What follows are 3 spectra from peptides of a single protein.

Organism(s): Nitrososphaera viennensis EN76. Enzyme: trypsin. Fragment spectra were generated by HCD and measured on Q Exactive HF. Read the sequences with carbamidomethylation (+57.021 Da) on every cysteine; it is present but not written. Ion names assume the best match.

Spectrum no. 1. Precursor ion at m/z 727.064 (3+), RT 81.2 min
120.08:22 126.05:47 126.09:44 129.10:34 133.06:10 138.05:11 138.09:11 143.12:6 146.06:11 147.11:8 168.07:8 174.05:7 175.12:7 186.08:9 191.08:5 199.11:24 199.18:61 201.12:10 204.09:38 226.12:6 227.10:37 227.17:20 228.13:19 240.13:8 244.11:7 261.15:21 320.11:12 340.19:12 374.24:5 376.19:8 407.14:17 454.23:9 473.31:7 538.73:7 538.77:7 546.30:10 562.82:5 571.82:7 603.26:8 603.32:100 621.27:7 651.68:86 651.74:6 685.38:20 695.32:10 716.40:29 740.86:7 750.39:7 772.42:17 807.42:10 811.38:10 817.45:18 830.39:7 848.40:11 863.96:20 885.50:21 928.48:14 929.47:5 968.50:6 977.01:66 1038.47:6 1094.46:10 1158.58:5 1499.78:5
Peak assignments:
mz,ion
147.11,y1 +K
261.15,y2 +N
374.24,y3 +L
473.31,y4 +V
685.38,y6 +PD
772.42,y7 +S
885.50,y8 +L
571.82,y10++ +EK
1499.78,y13 +LED
750.39,y13++
807.42,y14++ +N
863.96,y15++ +L
928.48,y16++ +E
977.01,y17++ +P
651.68,y17+++
227.17,b2 +LL
129.10,y1-H2O
562.82,y10-H2O++
968.50,y17-NH3++
199.18,a2
340.19,int. LPE
454.23,int. PELN
Best match: LLPELNLEDEKLSPDVLNK (confidence 99%)

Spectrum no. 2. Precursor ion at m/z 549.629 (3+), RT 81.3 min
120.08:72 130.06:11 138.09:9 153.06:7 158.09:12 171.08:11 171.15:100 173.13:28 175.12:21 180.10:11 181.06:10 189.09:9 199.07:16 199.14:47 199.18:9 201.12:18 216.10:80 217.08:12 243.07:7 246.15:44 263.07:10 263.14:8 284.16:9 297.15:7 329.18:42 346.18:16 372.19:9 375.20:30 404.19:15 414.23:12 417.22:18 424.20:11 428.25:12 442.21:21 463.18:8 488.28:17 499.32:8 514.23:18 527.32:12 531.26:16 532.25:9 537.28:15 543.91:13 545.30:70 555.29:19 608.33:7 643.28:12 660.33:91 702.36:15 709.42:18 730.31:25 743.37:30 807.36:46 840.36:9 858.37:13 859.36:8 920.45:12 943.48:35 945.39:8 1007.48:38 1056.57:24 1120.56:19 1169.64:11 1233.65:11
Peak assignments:
mz,ion
175.12,y1 +R
246.15,y2 +A
375.20,y3 +E
488.28,y4 +L
545.30,y5 +G
660.33,y6 +D
807.36,y7 +M[Oxidation]
404.19,y7++
920.45,y8 +L
1007.48,y9 +S
1120.56,y10 +L
1233.65,y11 +L
199.14,b2 +VV
414.23,b4 +SQ
527.32,b5 +L
158.09,y1-NH3
743.37,y7-CH4SO
372.19,y7-CH4SO++
943.48,y9-CH4SO
1056.57,y10-CH4SO
1169.64,y11-CH4SO
608.33,y11-H2O++
709.42,b7-H2O
171.15,a2
499.32,a5
173.13,int. LS-CO
201.12,int. LS
216.10,int. SQ
263.07,int. M[Oxidation]D
329.18,int. SQL
428.25,int. VSQL
463.18,int. SLM[Oxidation]D
Best match: VVSQLLSLM[Oxidation]DGLEAR (confidence 99%)

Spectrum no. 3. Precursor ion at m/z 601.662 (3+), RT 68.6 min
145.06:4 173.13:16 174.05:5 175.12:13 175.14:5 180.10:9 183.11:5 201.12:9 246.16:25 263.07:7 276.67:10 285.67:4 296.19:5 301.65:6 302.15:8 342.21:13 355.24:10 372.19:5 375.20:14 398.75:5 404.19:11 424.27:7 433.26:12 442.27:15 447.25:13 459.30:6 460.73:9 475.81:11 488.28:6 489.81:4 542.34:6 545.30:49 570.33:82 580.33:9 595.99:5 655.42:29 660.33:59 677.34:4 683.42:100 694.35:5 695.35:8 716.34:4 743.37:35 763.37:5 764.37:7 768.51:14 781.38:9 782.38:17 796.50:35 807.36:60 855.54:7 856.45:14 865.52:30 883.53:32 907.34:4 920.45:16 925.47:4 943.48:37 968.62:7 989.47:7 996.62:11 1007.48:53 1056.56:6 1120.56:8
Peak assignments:
mz,ion
175.12,y1 +R
246.16,y2 +A
375.20,y3 +E
488.28,y4 +L
545.30,y5 +G
660.33,y6 +D
807.36,y7 +M[Oxidation]
404.19,y7++
920.45,y8 +L
460.73,y8++
1007.48,y9 +S
1120.56,y10 +L
355.24,b3 +RVV
442.27,b4 +S
570.33,b5 +Q
285.67,b5++
683.42,b6 +L
342.21,b6++
796.50,b7 +L
398.75,b7++
883.53,b8 +S
996.62,b9 +L
743.37,y7-CH4SO
372.19,y7-CH4SO++
856.45,y8-CH4SO
943.48,y9-CH4SO
989.47,y9-H2O
1056.56,y10-CH4SO
424.27,b4-H2O
276.67,b5-H2O++
865.52,b8-H2O
433.26,b8-H2O++
489.81,b9-H2O++
542.34,a5
655.42,a6
768.51,a7
855.54,a8
968.62,a9
580.33,precursor-CH4SO+++
595.99,precursor-NH3+++
173.13,int. LS-CO
183.11,int. LS-H2O
201.12,int. LS
263.07,int. M[Oxidation]D
Best match: RVVSQLLSLM[Oxidation]DGLEAR (confidence 99%)

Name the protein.
AAA family ATPase, CDC48 subfamily protein (cdc48-6, A0A060HU21).

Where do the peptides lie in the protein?
RVVSQLLSLMDGLEAR (296-311), VVSQLLSLMDGLEAR (297-311), LLPELNLEDEKLSPDVLNK (399-417).

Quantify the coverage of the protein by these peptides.
Coverage 5% (35/722 residues).